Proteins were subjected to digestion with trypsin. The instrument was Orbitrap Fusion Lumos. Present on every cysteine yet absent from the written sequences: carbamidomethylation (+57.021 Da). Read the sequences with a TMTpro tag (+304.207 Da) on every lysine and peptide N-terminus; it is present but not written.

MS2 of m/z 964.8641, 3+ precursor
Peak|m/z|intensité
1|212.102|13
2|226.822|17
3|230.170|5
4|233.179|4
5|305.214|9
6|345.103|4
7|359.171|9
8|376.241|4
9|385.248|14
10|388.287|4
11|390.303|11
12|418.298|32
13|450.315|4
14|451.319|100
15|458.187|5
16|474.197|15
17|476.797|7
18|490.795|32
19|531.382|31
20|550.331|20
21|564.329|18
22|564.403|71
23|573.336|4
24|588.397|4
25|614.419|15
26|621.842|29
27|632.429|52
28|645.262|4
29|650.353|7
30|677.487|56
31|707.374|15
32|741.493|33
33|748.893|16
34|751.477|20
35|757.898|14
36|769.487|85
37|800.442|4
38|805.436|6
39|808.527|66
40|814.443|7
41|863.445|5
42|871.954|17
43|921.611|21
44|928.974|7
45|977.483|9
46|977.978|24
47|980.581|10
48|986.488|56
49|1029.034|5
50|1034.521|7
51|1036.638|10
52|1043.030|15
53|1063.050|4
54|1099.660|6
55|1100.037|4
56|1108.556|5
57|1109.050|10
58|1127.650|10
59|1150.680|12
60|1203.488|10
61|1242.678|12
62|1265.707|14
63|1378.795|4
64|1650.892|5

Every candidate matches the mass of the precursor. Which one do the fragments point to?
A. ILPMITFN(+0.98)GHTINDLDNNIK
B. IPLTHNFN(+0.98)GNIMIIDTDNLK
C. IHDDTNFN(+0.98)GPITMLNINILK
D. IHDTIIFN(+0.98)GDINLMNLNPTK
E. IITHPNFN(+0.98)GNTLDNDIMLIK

E
For the b and y ions, the match counts are 4 for A, 12 for B, 5 for C, 2 for D and 30 for E.

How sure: confident
Marked peaks:
  212.102 PN internal
  305.214 cleaved tag
  345.103 DND internal
  359.171 PNF internal
  376.241 b4-H2O++
  385.248 b4++
  390.303 a1
  418.298 b1
  451.319 y1
  458.187 LDND internal
  474.197 PNFN(+0.98) internal
  490.795 b6++
  531.382 b2
  564.329 b7++
  564.403 y2
  614.419 b3-H2O
  621.842 b8++
  632.429 b3
  645.262 PNFN(+0.98)GN internal
  650.353 b9++
  677.487 y3
  707.374 b10++
  741.493 a4
  748.893 b11-H2O++
  751.477 b4-H2O
  757.898 b11++
  769.487 b4
  805.436 b12-H2O++
  808.527 y4
  814.443 b12++
  863.445 b13-NH3++
  871.954 b13++
  921.611 y5
  928.974 b14++
  977.483 b15-H2O++
  977.978 b15-NH3++
  980.581 b6
  986.488 b15++
  1034.521 b16-NH3++
  1036.638 y6
  1043.030 b16++
  1099.660 a7
  1100.037 b17-NH3++
  1108.556 b17++
  1109.050 b17++ 13C
  1127.650 b7
  1150.680 y7
  1242.678 b8
  1265.707 y8
  1378.795 y9
  1650.892 y12